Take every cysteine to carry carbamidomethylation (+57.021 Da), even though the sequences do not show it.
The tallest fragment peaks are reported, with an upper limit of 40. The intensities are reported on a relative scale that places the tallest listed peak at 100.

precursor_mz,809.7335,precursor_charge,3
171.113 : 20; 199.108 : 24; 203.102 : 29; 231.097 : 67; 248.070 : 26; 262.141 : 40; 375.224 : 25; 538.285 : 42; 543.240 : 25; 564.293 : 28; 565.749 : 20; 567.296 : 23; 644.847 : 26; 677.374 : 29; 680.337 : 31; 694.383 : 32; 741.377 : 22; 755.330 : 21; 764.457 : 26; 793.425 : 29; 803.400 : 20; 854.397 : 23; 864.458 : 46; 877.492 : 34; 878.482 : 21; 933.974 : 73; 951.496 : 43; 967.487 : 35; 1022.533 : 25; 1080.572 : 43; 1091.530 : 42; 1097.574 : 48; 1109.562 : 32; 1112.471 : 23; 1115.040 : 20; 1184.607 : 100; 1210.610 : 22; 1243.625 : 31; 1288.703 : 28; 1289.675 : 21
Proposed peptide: TPSSSTPQENTISGYSLLTCKR
Confidence in the match: 90%
Could also be: n/a
Modified residues: only the fixed ones; Theoretical neutral mass: 2426.1748 Da; Share of listed intensity explained: 34%; Backbone bonds with an ion: 7 of 21; Measured neutral mass: 2426.179 Da
Peak annotations: a2 at 171.113, b2 at 199.108, b6-H2O at 543.240, y4 at 564.293, y5 at 677.374, y7 at 877.492, y16²⁺ at 933.974, y8-H2O at 1022.533, y9 at 1097.574, b11-H2O at 1112.471, y20²⁺ at 1115.040, y10 at 1184.607

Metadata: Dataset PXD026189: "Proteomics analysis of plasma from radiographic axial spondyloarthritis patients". Sample organism: Homo sapiens. Sample details: material: depleted plasma; treatment: adalimumab; clinical group: axial spondyloarthritis, non-responder. Proteolysis: trypsin. Instrument = Q Exactive HF.